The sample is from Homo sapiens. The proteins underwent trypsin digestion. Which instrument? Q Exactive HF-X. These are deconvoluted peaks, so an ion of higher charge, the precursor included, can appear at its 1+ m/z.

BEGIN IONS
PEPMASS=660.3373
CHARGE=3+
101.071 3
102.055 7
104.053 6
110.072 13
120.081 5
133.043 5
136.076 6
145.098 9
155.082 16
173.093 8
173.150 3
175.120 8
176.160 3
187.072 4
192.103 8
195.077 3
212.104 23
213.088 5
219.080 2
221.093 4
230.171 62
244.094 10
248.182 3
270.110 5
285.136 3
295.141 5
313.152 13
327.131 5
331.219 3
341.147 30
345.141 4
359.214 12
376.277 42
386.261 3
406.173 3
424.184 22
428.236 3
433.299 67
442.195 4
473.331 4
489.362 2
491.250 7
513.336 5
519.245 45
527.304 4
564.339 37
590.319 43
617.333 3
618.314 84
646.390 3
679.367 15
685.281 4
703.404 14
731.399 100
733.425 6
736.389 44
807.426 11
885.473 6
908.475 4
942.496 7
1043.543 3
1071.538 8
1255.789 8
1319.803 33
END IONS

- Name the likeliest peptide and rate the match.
  (tmt)-EC(cam)VLPGGETAGDMGK(tmt)
Probability correct: 0.99
Close rivals: nothing close

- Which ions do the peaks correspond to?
  102.06 = imm(E); 104.05 = imm(M); 133.04 = imm(C(cam)); 145.10 = internal-TA-CO; 155.08 = internal-PG; 173.09 = internal-TA; 187.07 = internal-GE; 212.10 = internal-PGG; 230.17 = whole tag; 244.09 = internal-GGE; 331.22 = a1; 341.15 = internal-PGGE; 345.14 = internal-GGET; 359.21 = b1; 376.28 = y1; 433.30 = y2; 442.20 = internal-PGGET; 491.25 = a2; 519.25 = b2; 564.34 = y3; 590.32 = a3; 618.31 = b3; 679.37 = y4; 703.40 = a4; 731.40 = b4; 736.39 = y5; 807.43 = y6; 885.47 = b6; 908.48 = y7; 942.50 = b7; 1043.54 = a8; 1071.54 = b8